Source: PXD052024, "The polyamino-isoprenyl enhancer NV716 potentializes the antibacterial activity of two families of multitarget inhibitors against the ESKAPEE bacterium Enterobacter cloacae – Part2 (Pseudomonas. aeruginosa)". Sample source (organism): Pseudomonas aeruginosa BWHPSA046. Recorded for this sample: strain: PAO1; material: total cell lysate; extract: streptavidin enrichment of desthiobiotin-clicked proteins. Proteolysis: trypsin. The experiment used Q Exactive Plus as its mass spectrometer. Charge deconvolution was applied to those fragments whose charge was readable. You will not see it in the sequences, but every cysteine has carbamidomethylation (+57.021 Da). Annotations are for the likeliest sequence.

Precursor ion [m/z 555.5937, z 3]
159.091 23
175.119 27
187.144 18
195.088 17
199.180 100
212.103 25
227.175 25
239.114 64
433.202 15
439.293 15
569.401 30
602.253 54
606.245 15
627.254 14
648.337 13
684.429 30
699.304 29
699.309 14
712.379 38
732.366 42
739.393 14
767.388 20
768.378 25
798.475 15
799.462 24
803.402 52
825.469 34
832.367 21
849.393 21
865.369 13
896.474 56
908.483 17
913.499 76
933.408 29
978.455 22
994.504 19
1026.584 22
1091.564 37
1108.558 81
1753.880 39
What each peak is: y1 +R = 175.119; y3 +EE = 433.202; y5 +WL = 732.366; y6 +A = 803.402; b6 = 602.253; b7 +P = 699.304; b9 +YA = 933.408; imm W = 159.091
Suggested sequence: RDAGSDPYAWLEER [probable]
Mods: none
Formula: C72H105N21O25
Residues the ladder does not order: R1-D6, W10-L11